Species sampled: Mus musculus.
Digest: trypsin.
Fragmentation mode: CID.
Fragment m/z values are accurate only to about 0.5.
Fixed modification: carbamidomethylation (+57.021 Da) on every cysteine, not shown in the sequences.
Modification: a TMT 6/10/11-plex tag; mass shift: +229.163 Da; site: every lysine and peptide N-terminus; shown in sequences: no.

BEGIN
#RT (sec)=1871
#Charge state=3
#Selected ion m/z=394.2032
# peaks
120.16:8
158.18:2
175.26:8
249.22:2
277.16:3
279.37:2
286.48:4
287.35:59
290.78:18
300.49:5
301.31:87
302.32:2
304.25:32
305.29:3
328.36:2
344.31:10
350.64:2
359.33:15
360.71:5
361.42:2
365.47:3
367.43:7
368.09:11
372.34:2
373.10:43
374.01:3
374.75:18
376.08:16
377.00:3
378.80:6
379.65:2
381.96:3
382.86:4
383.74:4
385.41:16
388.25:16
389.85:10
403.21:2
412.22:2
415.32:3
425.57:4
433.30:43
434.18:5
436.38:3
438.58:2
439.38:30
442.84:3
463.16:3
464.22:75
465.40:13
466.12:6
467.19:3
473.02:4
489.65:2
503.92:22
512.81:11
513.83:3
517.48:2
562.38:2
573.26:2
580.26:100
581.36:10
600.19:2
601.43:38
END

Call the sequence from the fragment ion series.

The uncharged mass of the precursor at m/z 394.2032 (3+) is 1179.588 Da.

In the y series, reading runs from the C-terminus and begins at water plus a proton (19.018):
y1 175.26: +156.24 = R
y2 304.25: +128.99 = E
y3 433.30: +129.05 = E
y4 580.26: +146.96 = F
From the final y ion to the full peptide (MH+): 600.34 = residues left unassigned

The b series goes from the N-terminus, and its starting value is a proton (1.007):
b1 301.31: +300.30 = A with the terminal +229.16
b2 464.22: +162.91 = Y
b3 601.43: +137.21 = H

The matching peptide is AYHFEER; 1179.588 Da is its calculated mass.

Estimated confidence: 0.99
Peak annotations: 175.26 y1 | 304.25 y2 | 433.30 y3 | 580.26 y4 | 290.78 y4++ | 359.33 y5++ | 301.31 b1 | 464.22 b2 | 601.43 b3 | 374.75 b4++ | 439.38 b5++ | 503.92 b6++ | 415.32 y3-H2O | 436.38 a2 | 388.25 p-H2O+++ | 120.16 immonium F | 434.18 y3 isotope | 465.40 b2 isotope | 581.36 y4 isotope